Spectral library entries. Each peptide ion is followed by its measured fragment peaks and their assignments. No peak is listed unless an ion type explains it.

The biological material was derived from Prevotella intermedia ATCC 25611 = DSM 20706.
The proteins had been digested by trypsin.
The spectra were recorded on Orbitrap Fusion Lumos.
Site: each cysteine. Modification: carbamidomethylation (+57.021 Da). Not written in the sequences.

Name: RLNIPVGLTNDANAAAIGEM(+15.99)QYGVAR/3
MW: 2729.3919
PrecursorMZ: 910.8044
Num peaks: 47
136.08 107 Y immonium
169.13 79 int(PV-CO)
175.12 193 y1
197.13 82 int(PV)
215.14 109 int(LT)
246.16 246 y2
254.15 99 int(PVG)
257.12 84 int(ANA)
301.11 83 int(NDA)
331.12 134 int(TND)
384.23 86 b3
402.25 274 y4
469.32 368 a4
497.32 769 b4
565.31 178 y5
597.34 146 b11 2+
632.86 101 b12 2+
665.45 131 a6
689.87 100 b13 2+
693.37 143 y6
693.44 373 b6
716.88 165 b14-NH3 2+
725.39 737 b14 2+
750.46 271 b7
752.40 95 b15-NH3 2+
776.40 168 y7-CH4SO
835.55 169 a8
840.40 164 y7
863.55 511 b8
905.45 160 y8-CH4SO
962.47 999 y9-CH4SO
964.59 201 b9
969.44 106 y8
1026.47 881 y9
1075.55 403 y10-CH4SO
1078.64 78 b10
1139.55 324 y10
1146.59 400 y11-CH4SO
1193.66 319 b11
1210.59 276 y11
1217.63 312 y12-CH4SO
1264.70 184 b12
1281.62 154 y12
1378.74 83 b13
1402.70 99 y14-CH4SO
1520.81 97 b15
1591.86 136 b16
ID confidence: near certain, 99%

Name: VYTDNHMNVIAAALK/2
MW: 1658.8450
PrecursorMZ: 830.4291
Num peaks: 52
110.07 238 H immonium
129.10 579 y1-H2O
130.09 396 y1-NH3
136.08 556 Y immonium
147.11 859 y1
185.13 84 int(IA)
214.12 170 int(NV)
235.14 668 a2
242.19 109 y2-H2O
256.17 81 int(IAA)
260.20 767 y2
263.14 429 b2
327.20 115 int(NVI)
331.23 490 y3
402.27 333 y4
468.18 85 int(TDNH)
473.31 463 y5
488.20 135 b8 2+
534.30 176 y10 2+
537.74 205 b9 2+
586.39 235 y6
591.33 144 y11 2+
594.28 131 b10 2+
629.80 196 b11 2+
648.84 128 y12 2+
685.46 119 y7
690.85 124 y13-NH3 2+
699.36 418 y13 2+
702.32 213 a6
730.31 328 b6
772.39 121 y14-NH3 2+
780.89 221 y14 2+
799.50 336 y8
821.42 101 parent-H2O 2+
821.92 320 parent-NH3 2+
861.35 221 b7
930.54 474 y9
958.37 140 b8-NH3
975.40 555 b8
1046.47 170 a9
1056.45 122 b9-H2O
1057.44 211 b9-NH3
1067.60 219 y10
1074.46 999 b9
1170.52 93 b10-NH3
1181.64 125 y11
1187.55 359 b10
1258.58 289 b11
1296.67 122 y12
1329.62 226 b12
1397.72 162 y13
1400.66 261 b13
ID confidence: near certain, 99%

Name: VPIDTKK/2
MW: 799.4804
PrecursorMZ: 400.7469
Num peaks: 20
72.08 309 V immonium
84.08 459 K-NH3 immonium
86.10 418 L/I immonium
101.11 37 K immonium
129.10 999 y1-H2O
130.09 149 y1-NH3
147.11 259 y1
169.13 85 a2
197.13 85 b2
275.21 118 y2
326.17 111 int(PID)
342.21 85 y6-H2O 2+
351.21 519 y6 2+
376.26 156 y3
427.22 69 int(PIDT)
473.27 42 y4-H2O
491.28 273 y4
555.31 62 int(PIDTK)
604.37 252 y5
701.42 223 y6
ID confidence: near certain, 99%

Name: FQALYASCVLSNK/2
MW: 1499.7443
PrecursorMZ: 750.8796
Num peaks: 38
120.08 766 F immonium
129.10 123 y1-H2O
130.09 26 y1-NH3
136.08 120 Y immonium
147.11 53 y1
157.13 37 int(AL-CO)
172.11 27 int(QA-CO)
185.13 40 int(AL)
200.10 42 int(QA)
248.14 50 a2
259.11 225 b2-NH3
261.16 68 y2
276.13 999 b2
313.19 49 int(QAL)
319.11 48 int(ASC)
329.16 32 b3-H2O
330.14 94 b3-NH3
347.14 57 int(SCV)
347.17 804 b3
348.19 258 y3
373.19 40 int(CVL)
418.18 79 int(ASCV)
419.23 49 int(ALYA)
432.26 37 a4
443.26 27 y4-H2O
460.22 55 int(SCVL)
460.26 76 b4
461.27 291 y4
560.34 94 y5
720.37 117 y6
807.40 253 y7
878.44 433 y8
1023.49 29 y9-H2O
1041.50 537 y9
1154.58 180 y10
1207.61 31 y11-H2O
1225.62 437 y11
1336.63 39 b12-H2O
ID confidence: near certain, 99%